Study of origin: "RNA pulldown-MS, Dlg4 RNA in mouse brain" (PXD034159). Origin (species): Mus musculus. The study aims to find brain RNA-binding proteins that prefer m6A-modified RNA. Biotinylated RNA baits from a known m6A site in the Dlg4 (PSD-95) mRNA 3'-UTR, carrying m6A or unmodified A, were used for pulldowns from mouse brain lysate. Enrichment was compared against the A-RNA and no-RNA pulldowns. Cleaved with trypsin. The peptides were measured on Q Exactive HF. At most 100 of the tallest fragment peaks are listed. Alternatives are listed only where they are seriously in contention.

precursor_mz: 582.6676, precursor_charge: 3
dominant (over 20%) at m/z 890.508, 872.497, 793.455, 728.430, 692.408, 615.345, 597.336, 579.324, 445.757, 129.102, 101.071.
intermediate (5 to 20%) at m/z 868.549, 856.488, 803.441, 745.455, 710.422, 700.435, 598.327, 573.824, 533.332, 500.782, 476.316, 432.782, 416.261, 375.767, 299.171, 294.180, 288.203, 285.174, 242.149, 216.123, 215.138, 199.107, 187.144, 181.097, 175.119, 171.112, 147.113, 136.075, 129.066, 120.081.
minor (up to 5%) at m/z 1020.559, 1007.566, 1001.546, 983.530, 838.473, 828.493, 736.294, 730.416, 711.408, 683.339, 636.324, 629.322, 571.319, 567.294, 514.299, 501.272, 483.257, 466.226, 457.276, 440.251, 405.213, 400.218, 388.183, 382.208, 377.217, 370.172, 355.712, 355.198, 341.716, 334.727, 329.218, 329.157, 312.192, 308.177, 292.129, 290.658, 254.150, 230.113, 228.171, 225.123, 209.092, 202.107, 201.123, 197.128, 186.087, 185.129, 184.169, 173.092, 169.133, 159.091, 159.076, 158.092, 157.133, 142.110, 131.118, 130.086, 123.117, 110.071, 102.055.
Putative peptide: KVTQGTLQPTLYQIR, very high, 99%
Modifications: none
Formula: C78H132N22O23
Mass error: -1.5 ppm
Matched intensity: 72%
Source protein: Protein flightless-1 homolog (Flii, Q9JJ28)
Protein's organism: Mus musculus
Ions assigned: 101.07: immonium Q, 136.08: immonium Y, 158.09: y1-NH3, 159.08: GT internal, 171.11: PT-CO internal, 175.12: y1, 181.10: PT-H2O internal, 186.09: QG internal, 187.14: TL-CO internal, 197.13: TL-H2O internal, 199.11: PT internal, 201.12: VT internal, 215.14: TL internal, 228.17: b2, 230.11: TQ internal, 242.15: LQ internal, 288.20: y2, 292.13: YQ internal, 299.17: b6-H2O^2, 308.18: b6^2, 312.19: b3-NH3, 329.22: b3, 355.71: b7-H2O^2, 388.18: TQGT internal, 400.22: QGTL internal, 405.21: LYQ internal, 416.26: y3, 440.25: b4-NH3, 445.76: y7^2, 457.28: b4, 500.78: y8-H2O^2, 501.27: y8-NH3^2, 514.30: b5, 579.32: y4, 597.34: b6-H2O, 615.35: b6, 692.41: y5, 700.44: a7, 710.42: b7-H2O, 711.41: b7-NH3, 728.43: b7, 793.46: y6, 828.49: a8, 838.47: b8-H2O, 856.49: b8, 872.50: y7-H2O, 890.51: y7, 1001.55: y8-NH3